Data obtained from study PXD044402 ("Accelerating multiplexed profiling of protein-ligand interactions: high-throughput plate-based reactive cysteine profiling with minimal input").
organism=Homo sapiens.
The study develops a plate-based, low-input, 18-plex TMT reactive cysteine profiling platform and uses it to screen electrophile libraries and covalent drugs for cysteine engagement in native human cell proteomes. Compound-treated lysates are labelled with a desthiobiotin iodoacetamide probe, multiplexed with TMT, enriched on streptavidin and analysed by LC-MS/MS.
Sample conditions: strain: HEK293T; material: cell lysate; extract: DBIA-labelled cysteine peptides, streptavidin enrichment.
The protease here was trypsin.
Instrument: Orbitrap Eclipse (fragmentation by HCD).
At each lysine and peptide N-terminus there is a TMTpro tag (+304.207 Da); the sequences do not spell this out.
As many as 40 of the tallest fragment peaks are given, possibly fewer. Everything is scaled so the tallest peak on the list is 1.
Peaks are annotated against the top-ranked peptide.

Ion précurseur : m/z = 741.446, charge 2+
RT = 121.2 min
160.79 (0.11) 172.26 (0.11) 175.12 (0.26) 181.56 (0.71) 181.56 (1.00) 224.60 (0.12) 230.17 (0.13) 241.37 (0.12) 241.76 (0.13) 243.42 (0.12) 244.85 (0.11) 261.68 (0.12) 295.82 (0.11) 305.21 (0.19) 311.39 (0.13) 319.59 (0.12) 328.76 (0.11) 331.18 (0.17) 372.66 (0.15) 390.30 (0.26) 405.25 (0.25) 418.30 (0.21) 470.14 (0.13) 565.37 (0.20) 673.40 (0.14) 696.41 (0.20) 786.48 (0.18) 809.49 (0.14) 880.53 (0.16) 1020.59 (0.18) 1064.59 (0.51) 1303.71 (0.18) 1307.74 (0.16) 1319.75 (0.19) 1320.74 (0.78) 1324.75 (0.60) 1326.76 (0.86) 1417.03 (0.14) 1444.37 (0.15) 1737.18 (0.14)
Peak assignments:
175.12	y1 +R
673.40	y7
786.48	y8 +L
1064.59	y10 +FM
418.30	b1 +I
565.37	b2 +F
696.41	b3 +M
809.49	b4 +L
880.53	b5 +A
1020.59	b7-H2O
390.30	a1
305.21	cleaved tag
Likeliest peptide: IFMLAASVGIR [0.99]
Mods: only the fixed ones | Molecular formula: C62[13C]7H117N15[15N]2O16S | Theoretical neutral mass: 1480.8760 Da | Matched intensity: 27% | Backbone bonds with an ion: 6 of 10 | From protein: Zinc finger and BTB domain-containing protein 10 (ZBTB10, Q96DT7) | Position in protein: 786-796 | Residues whose order the peaks leave open: A6-I10